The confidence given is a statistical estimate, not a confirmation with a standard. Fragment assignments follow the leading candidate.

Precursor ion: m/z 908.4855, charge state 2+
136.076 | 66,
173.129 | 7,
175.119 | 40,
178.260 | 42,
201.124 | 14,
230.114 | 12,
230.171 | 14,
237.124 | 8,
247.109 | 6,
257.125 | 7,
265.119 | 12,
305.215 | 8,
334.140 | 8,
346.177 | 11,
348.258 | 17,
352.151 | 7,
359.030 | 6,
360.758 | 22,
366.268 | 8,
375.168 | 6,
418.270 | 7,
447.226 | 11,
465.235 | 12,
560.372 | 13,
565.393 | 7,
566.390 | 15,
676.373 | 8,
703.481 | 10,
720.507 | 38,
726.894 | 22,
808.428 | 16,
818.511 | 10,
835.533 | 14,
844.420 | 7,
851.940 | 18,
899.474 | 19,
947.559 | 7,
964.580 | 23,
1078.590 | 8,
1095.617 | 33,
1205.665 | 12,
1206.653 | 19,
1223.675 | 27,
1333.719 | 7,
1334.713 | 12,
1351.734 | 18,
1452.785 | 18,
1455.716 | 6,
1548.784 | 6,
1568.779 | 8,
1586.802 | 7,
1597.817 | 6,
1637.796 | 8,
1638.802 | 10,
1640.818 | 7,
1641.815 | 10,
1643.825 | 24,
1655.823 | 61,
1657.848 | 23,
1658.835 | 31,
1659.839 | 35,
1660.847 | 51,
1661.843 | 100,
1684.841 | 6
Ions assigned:
175.119: y1
720.507: y3
835.533: y4
964.580: y5
1095.617: y6
1223.675: y7
1351.734: y8
676.373: y8++
1452.785: y9
726.894: y9++
808.428: y10++
851.940: y11++
201.124: b2
465.235: b4
703.481: y3-NH3
818.511: y4-NH3
947.559: y5-NH3
1078.590: y6-NH3
1205.665: y7-H2O
1206.653: y7-NH3
1333.719: y8-H2O
1334.713: y8-NH3
346.177: b3-H2O
447.226: b4-H2O
173.129: a2
899.474: p-H2O++
230.114: int TQ
237.124: int YT-CO
247.109: int YT-H2O
257.125: int QQ
265.119: int YT
334.140: int SYT-H2O
352.151: int SYT
136.076: imm. Y
305.215: whole tag
Proposed peptides: {"LSYTQQMEDLK[TMTpro]R": 0.99}
Modified residues: a TMTpro tag on K11
Calculated mass: 1814.9521 Da
Precursor error: +2.4 ppm
Intensity explained: 50%
Bond coverage: 10 of 11
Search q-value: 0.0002
Protein: Myosin-6 (Myh6, Q02566)
Protein positions: 1308-1319
Neutral mass: 1814.956 Da

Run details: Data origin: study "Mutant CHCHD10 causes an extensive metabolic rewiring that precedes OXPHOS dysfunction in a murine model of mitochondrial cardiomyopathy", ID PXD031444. In terms of species, the sample is from Mus musculus. The proteins had been digested by trypsin. Fragmentation by HCD; spectra measured on Orbitrap Fusion Lumos.